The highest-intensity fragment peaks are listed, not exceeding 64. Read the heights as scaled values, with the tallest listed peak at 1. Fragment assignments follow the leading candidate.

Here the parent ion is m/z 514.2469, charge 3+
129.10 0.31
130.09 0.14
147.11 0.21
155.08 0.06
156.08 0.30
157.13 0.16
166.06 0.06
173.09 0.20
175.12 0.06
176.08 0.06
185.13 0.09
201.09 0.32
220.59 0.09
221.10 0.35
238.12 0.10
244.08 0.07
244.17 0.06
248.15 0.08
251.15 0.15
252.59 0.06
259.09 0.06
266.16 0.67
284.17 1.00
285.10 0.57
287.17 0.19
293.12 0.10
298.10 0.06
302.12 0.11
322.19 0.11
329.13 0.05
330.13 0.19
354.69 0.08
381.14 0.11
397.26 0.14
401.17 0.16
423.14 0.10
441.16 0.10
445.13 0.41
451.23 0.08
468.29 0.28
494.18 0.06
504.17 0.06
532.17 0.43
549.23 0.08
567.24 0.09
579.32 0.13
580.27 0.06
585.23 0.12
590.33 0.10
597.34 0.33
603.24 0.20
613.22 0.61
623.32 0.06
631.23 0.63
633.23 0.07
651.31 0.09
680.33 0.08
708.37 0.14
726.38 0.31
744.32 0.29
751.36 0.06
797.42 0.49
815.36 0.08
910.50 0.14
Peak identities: 147.11 is y1, 284.17 is y2, 397.26 is y3, 468.29 is y4, 597.34 is y5, 726.38 is y6, 797.42 is y7, 910.50 is y8, 285.10 is b2, 445.13 is b3, 532.17 is b4, 631.23 is b5, 744.32 is b6, 815.36 is b7, 129.10 is y1-H2O, 130.09 is y1-NH3, 266.16 is y2-H2O, 579.32 is y5-H2O, 708.37 is y6-H2O, 354.69 is y6-H2O++, 221.10 is b2-CH4SO, 381.14 is b3-CH4SO, 567.24 is b5-CH4SO, 613.22 is b5-H2O, 751.36 is b7-CH4SO, 504.17 is a4, 603.24 is a5, 157.13 is int(LA-CO), 173.09 is int(AE-CO), 185.13 is int(LA), 201.09 is int(AE), 251.15 is int(IH), 259.09 is int(EE), 298.10 is int(HC[Carbamidomethyl]), 322.19 is int(AIH), 330.13 is int(AEE), 401.17 is int(AEEA), 451.23 is int(EAIH)
ID: M[Oxidation]HC[Carbamidomethyl]SVLAEEAIHK
Confidence: high, 99%
Mods: oxidation on M1 and carbamidomethylation on C3 | Formula: C64H105N19O21S2 | Backbone bonds with an ion: 11 of 12 | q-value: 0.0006 | Measured neutral mass: 1539.719 Da | Residues the ladder does not order: M1-H2

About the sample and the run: The proteins had been digested by trypsin. Instrument used: Q Exactive. Fragmentation used: HCD.